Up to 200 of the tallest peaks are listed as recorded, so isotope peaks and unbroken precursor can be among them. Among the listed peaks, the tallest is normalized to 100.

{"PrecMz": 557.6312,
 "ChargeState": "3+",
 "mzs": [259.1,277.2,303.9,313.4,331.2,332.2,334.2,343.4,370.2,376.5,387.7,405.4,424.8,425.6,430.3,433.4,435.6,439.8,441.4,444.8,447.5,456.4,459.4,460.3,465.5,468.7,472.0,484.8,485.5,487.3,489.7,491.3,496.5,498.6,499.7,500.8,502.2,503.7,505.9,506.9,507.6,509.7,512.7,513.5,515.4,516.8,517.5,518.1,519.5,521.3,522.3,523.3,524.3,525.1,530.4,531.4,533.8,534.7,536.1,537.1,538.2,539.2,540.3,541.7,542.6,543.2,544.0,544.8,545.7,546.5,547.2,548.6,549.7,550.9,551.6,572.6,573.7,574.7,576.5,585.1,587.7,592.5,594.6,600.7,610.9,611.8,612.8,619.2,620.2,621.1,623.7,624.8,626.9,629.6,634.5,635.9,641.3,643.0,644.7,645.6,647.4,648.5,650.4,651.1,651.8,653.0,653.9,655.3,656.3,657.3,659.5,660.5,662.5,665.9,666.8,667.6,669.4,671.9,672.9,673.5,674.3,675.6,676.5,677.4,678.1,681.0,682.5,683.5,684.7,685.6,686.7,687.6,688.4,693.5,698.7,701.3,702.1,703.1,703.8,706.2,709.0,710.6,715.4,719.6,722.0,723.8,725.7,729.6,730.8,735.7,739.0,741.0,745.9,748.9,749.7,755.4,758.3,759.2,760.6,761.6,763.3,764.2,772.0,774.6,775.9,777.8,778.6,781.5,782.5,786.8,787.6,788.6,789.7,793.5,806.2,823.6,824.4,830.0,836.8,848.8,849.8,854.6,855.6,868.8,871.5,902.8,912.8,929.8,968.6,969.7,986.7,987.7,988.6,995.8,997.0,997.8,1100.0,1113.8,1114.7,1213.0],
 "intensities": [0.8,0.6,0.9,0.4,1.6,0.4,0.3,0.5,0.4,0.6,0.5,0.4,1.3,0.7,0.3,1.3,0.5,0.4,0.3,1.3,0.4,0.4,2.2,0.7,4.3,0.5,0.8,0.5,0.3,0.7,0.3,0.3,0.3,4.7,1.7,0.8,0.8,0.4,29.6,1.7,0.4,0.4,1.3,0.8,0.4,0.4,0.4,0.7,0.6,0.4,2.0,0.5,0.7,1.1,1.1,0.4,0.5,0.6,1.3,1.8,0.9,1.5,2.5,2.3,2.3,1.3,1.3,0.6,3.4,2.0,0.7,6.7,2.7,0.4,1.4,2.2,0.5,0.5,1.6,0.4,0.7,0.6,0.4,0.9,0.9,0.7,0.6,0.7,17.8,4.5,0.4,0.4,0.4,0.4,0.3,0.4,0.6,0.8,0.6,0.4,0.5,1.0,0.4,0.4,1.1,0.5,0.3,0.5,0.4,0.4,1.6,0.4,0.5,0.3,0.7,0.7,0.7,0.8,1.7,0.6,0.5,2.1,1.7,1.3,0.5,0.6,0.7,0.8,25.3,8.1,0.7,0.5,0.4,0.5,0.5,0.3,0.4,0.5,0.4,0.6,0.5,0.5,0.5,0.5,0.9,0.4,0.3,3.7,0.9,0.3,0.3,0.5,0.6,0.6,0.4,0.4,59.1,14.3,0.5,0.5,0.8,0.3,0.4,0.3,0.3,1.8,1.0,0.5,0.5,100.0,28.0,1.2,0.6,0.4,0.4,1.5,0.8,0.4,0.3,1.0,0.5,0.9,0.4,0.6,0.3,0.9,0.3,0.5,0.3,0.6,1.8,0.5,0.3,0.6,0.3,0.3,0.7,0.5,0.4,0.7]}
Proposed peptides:
1) VGFENEFYLLKPSK 0.99
Modified residues: none
Molecular formula: C80H119N17O22
Calculated monoisotopic mass: 1669.8716 Da
Error: +0.1 ppm
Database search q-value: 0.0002
Annotation:
ion	m/z
y4	459.4
y4 isotope	460.3
y8^2	498.6
y12^3	505.9
y5	572.6
y5 isotope	573.7
y10^2	620.2
y11-H2O^2	675.6
y11^2	684.7
y12^2	758.3
y13^2	786.8

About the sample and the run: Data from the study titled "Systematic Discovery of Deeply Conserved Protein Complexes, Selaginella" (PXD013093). Species of origin: Selaginella moellendorffii. Sample details: run type: fraction series; material: green tissue; extract: native protein extract, size exclusion chromatography; fraction: SEC fraction 04. Protease for the digest: trypsin. Instrument: Orbitrap Fusion Lumos. Fragment masses are of low resolution, good to about 0.5 m/z.